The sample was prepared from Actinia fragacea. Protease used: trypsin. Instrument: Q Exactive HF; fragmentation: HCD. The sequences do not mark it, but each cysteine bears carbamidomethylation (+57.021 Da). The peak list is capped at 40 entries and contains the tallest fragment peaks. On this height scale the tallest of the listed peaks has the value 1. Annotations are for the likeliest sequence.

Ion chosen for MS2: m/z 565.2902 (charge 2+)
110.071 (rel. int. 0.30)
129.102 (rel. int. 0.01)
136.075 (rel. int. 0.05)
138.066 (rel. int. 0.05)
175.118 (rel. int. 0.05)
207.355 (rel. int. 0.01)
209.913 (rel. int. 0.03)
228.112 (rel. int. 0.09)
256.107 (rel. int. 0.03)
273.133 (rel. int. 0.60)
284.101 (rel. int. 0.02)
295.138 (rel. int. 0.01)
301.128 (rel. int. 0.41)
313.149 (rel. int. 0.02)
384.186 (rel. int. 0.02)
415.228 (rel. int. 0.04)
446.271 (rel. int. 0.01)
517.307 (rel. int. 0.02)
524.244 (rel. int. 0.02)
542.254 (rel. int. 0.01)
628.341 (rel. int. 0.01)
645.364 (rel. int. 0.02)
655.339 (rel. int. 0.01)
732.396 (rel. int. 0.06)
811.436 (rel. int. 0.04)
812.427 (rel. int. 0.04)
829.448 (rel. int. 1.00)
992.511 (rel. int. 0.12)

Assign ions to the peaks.
y1 = 175.118 | y4 = 446.271 | y5 = 517.307 | y6 = 645.364 | y7 = 732.396 | y8 = 829.448 | y8++ = 415.228 | y9 = 992.511 | b2 = 301.128 | y6-NH3 = 628.341 | y8-H2O = 811.436 | y8-NH3 = 812.427 | a2 = 273.133 | PSQ-H2O internal = 295.138 | PSQ internal = 313.149 | PSQA internal = 384.186 | PSQASA internal = 542.254 | immonium H = 110.071 | immonium Y = 136.075

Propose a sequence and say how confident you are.
HYPSQASALR (confidence 0.99)